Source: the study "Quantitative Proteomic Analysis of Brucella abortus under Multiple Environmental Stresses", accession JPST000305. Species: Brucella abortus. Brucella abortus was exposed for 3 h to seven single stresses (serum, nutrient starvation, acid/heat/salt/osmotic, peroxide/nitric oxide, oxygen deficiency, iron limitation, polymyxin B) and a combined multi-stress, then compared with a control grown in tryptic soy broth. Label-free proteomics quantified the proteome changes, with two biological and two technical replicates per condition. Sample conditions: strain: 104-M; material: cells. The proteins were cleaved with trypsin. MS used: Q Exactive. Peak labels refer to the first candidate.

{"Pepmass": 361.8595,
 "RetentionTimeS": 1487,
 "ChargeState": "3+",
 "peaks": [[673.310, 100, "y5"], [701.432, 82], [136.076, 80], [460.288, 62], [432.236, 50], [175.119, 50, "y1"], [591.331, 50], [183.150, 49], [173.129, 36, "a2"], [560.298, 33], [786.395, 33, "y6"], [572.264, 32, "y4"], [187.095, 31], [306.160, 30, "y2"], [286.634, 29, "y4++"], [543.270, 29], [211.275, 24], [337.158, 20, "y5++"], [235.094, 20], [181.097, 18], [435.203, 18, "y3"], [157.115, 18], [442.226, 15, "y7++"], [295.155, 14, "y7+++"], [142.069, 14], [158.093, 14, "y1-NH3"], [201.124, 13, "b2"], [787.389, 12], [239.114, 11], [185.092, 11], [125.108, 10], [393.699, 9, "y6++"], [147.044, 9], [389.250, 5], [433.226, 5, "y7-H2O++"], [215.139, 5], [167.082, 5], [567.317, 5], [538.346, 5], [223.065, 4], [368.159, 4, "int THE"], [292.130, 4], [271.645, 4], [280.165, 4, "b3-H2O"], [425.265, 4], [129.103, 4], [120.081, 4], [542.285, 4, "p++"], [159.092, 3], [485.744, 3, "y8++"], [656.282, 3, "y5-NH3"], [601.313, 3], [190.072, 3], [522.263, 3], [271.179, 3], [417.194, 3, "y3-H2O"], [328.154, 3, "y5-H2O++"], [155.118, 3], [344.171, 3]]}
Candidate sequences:
1. LSPITHEMR (very high, 99%)
Elemental formula: C46H78N14O14S | Calculated monoisotopic mass: 1082.5543 Da | Intensity explained: 39% | Bond coverage: 8 of 8 | From protein: Tryptophan--tRNA ligase (trpS, Q57FN2) | Precursor neutral mass: 1082.557 Da